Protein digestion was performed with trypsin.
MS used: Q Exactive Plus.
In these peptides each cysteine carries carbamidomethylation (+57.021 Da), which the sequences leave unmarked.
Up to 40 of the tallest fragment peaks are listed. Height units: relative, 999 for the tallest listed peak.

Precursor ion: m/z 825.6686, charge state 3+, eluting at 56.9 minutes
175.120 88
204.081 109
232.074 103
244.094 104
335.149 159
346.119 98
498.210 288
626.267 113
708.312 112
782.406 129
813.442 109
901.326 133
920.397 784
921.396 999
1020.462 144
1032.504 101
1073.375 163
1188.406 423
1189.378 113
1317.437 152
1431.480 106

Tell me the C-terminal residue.
Arginine, R.

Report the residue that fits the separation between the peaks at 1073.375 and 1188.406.
A residue mass of 115.027, that of asparagine (N) with deamidation, matches the observed gap of 115.031.

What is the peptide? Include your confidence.
#1 SKNEQLICANEN(+0.98)GDCDQYCR, probability 98%

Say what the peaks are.
- y1, 175.120
- y2, 335.149
- y3, 498.210
- y4, 626.267
- y6, 901.326
- y8, 1073.375
- y9, 1188.406
- y10, 1317.437
- y11, 1431.480
- b7, 813.442
- int CAN, 346.119

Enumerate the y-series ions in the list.
y1, y2, y3, y4, y6, y8, y9, y10 and y11.

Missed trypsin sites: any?
Missed sites: 1, after K2.

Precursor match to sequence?
-2.3 ppm, based on a calculated m/z of 825.6705.